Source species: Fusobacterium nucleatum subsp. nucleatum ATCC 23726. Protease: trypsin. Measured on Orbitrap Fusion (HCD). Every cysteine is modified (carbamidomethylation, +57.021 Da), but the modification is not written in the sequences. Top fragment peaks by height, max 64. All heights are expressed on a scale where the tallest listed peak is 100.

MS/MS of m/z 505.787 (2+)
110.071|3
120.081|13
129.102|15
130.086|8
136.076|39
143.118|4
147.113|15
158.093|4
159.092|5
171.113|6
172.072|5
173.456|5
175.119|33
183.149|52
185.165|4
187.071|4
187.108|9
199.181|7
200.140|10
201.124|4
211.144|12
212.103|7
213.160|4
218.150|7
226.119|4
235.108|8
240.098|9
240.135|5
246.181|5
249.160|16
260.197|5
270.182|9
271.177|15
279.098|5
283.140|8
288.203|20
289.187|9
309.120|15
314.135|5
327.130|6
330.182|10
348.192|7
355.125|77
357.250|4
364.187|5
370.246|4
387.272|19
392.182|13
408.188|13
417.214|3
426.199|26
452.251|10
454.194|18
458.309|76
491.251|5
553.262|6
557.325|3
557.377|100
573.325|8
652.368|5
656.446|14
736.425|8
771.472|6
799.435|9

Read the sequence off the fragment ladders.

With m/z 505.787 and charge 2+, the precursor has a neutral mass of 1009.559 Da.

Starting from water plus a proton (19.018), the y series reads from the C-terminus:
y1 175.119: +156.101 = R
y2 288.203: +113.084 = L/I
y3 387.272: +99.069 = V
y4 458.309: +71.037 = A
y5 557.377: +99.068 = V
y6 656.446: +99.069 = V
y7 771.472: +115.026 = D
Gap between the last y ion and the whole peptide (MH+): 239.09 = an open gap

The b ions, taken from the N-terminus, build up from a proton (1.007):
b? 240.098: +239.091 = an open gap
b? 355.125: +115.027 = D
b? 454.194: +99.069 = V
b? 553.262: +99.068 = V

So far the sequence reads [239.091 Da]DVVAVLR, with masses in place of the unread parts. L stands for leucine or isoleucine, which have the same mass.

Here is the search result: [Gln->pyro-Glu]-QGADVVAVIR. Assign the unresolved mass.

[Gln->pyro-Glu]-QGA weighs 239.091, for the gap of 239.091.
Peptide mass: 1009.556 Da (calculated).

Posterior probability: 99%
Ion assignments:
ion	m/z
y5	557.377
b4	355.125
y4	458.309
y1	175.119
a5	426.199
y2	288.203
y3	387.272
b5	454.194
y2-17	271.177
y6	656.446
b3	240.098
int VVA	270.182
a3	212.103
a4	327.130
int VA	171.113
b6	553.262
y7	771.472
int VI-28	185.165
int VI	213.160
y3-17	370.246
int AD	187.071
y1-17	158.093
int VA-28	143.118